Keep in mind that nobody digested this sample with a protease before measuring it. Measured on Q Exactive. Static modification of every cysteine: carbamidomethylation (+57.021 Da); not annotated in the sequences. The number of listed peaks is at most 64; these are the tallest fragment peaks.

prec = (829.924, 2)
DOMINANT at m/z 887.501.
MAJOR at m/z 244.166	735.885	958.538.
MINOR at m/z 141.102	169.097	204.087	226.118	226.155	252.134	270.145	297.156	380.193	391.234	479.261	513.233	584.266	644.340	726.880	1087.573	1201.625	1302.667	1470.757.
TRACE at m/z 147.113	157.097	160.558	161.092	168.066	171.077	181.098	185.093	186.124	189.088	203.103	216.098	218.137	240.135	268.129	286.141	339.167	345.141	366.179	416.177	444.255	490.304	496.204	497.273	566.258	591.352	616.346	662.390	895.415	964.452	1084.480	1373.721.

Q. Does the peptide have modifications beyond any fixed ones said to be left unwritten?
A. Nope.

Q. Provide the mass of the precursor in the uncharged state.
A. 1657.833 Da, i.e. (m/z − 1.00728) × 2.

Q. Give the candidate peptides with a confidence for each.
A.
  STPATNEAPQATVFPK (very strong, 99%)

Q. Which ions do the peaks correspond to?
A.
* 887.501 = y8+
* 958.538 = y9+
* 244.166 = y2+
* 735.885 = y14++
* 1302.667 = y12+
* 391.234 = y3+
* 169.097 = internal PA
* 270.145 = internal TPA
* 1201.625 = y11+
* 513.233 = internal PATNE
* 1087.573 = y10+
* 584.266 = internal PATNEA
* 644.340 = internal PQATVF
* 726.880 = y14-H2O++
* 297.156 = internal APQ
* 141.102 = internal PA-CO
* 226.155 = y2-H2O+
* 252.134 = internal TPA-H2O
* 226.118 = internal PQ
* 1470.757 = y14+
* 1373.721 = y13+
* 345.141 = internal TNE
* 591.352 = y5+
* 339.167 = b4-H2O+
* 662.390 = y6+
* 216.098 = internal TN
* 497.273 = internal PQATV
* 161.092 = a2+
* 416.177 = internal ATNE
* 490.304 = y4+
* 268.129 = b3-H2O+
* 286.141 = b3+
* 444.255 = y8++
* 147.113 = y1+
* 189.088 = b2+
* 171.077 = b2-H2O+

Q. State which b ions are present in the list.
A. b2 and b3.

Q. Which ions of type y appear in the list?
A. y1, y2, y3, y4, y5, y6, y8, y9, y10, y11, y12, y13 and y14.

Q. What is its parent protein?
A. H-2 class II histocompatibility antigen, A-B alpha chain (H2-Aa, P14434, Mus musculus), residues 106 to 121.